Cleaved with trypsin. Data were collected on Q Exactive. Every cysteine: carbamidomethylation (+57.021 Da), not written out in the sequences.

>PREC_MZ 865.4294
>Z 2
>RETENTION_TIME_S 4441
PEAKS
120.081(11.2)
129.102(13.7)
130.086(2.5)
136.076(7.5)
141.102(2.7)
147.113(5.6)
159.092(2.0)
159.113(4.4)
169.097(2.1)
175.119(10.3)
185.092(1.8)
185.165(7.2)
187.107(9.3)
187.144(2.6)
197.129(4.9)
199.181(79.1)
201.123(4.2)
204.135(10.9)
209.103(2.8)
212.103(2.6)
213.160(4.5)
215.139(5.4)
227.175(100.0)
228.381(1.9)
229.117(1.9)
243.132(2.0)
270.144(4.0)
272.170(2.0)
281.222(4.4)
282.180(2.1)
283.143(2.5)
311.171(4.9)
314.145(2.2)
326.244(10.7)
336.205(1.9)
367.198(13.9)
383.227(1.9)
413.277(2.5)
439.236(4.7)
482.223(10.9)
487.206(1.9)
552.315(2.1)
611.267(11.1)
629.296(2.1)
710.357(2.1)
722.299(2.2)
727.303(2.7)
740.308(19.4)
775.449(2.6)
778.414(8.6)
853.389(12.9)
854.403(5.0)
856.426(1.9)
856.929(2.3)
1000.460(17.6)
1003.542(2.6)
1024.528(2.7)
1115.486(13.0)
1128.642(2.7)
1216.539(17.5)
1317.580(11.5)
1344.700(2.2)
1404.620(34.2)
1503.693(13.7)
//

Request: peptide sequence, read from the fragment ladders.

The precursor has m/z 865.4294 and charge 2+, which gives a neutral mass of 1728.844 Da.

Reading from the C-terminal end, the y series starts at water plus a proton (19.018):
y1 147.113: +128.095 = K
y2 204.135: +57.022 = G
y3 367.198: +163.063 = Y
y4 482.223: +115.025 = D
y5 611.267: +129.044 = E
y6 740.308: +129.041 = E
y7 853.389: +113.081 = L/I
y8 1000.460: +147.071 = F
y9 1115.486: +115.026 = D
y10 1216.539: +101.053 = T
y11 1317.580: +101.041 = T
y12 1404.620: +87.040 = S
y13 1503.693: +99.073 = V
From: last y ion; to: whole peptide (MH+); difference: 226.16 = tentatively L/I + L/I

Here is the b series, read from the N-terminus and starting from a proton (1.007):
b2 227.175: +226.168 = tentatively L/I + L/I
b3 326.244: +99.069 = V
b4 413.277: +87.033 = S

The steps fix [226.168 Da]VSTTDFLEEDYGK, where a mass stands for residues that they leave open. L is written for L/I.

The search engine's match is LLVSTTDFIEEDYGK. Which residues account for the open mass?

LL weighs 226.168, for the gap of 226.168.
Its calculated mass is 1728.846 Da, and the precursor gives 1728.844.

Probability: 0.99
Peaks accounted for: {"227.18": "b2", "199.18": "a2", "1404.62": "y12", "740.31": "y6", "1000.46": "y8", "1216.54": "y10", "367.20": "y3", "1503.69": "y13", "129.10": "y1-H2O", "1115.49": "y9", "853.39": "y7", "1317.58": "y11", "120.08": "F immonium", "611.27": "y5", "482.22": "y4", "204.14": "y2", "326.24": "b3", "187.11": "y2-NH3", "136.08": "Y immonium", "185.17": "LV-CO internal", "147.11": "y1", "215.14": "IE-CO internal", "213.16": "LV internal", "130.09": "y1-NH3", "413.28": "b4", "856.93": "precursor-NH3++", "722.30": "y6-H2O", "243.13": "IE internal", "856.43": "precursor-H2O++", "487.21": "IEED internal"}